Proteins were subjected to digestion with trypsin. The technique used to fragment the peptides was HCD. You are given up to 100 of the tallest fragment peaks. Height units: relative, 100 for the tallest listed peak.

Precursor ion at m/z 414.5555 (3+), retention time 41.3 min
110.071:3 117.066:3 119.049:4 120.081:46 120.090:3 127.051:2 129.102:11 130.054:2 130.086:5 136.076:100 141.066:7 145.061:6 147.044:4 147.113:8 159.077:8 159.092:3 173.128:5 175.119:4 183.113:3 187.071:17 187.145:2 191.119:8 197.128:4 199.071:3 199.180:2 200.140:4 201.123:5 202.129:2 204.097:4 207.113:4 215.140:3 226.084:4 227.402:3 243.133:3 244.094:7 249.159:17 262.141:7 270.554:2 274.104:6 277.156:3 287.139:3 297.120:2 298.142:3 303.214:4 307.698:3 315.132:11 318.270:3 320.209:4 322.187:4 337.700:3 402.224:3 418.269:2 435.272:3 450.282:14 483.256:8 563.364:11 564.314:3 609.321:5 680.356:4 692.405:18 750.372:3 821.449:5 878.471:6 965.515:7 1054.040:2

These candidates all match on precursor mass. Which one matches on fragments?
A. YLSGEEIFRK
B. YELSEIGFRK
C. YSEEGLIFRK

A, namely YLSGEEIFRK.

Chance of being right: 0.99
Ions assigned: 117.07 -> internal-SG-CO; 120.08 -> F immonium; 127.05 -> internal-SG-H2O; 129.10 -> y1-H2O; 130.09 -> y1-NH3; 136.08 -> Y immonium; 145.06 -> internal-SG; 147.11 -> y1; 159.08 -> internal-GE-CO; 173.13 -> internal-LS-CO; 183.11 -> internal-LS-H2O; 187.07 -> internal-GE; 201.12 -> internal-LS; 215.14 -> internal-EI-CO; 243.13 -> internal-EI; 249.16 -> a2; 274.10 -> internal-SGE; 277.16 -> b2; 303.21 -> y2; 337.70 -> y5-H2O^2; 402.22 -> y6-H2O^2; 450.28 -> y3; 483.26 -> y8^2; 563.36 -> y4; 692.41 -> y5; 821.45 -> y6; 878.47 -> y7; 965.52 -> y8